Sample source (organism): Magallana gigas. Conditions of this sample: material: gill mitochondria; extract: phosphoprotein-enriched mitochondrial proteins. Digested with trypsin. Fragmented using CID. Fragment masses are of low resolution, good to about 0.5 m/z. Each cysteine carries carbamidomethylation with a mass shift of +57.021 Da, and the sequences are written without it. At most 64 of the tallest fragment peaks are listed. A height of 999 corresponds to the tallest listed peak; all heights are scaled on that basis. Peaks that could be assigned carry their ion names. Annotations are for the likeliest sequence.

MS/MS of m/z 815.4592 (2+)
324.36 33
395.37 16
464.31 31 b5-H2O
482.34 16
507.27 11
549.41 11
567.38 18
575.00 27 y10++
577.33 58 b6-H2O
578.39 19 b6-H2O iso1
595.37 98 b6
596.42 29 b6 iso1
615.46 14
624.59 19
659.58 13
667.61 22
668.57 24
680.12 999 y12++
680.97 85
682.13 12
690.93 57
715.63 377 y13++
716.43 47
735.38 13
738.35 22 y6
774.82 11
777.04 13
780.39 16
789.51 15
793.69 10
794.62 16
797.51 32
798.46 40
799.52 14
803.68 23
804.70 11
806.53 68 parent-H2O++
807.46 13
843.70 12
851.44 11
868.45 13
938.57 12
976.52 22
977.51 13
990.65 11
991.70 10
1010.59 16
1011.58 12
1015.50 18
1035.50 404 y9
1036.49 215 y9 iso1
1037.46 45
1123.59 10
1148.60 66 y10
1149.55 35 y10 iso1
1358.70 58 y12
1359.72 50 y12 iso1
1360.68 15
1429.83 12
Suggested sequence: SIAPILPSLAEEVYK
Match confidence: 0.99
Not ruled out: none found
Chemical formula: C76H124N16O23 | Intensity explained: 75% | Observed mass: 1628.904 Da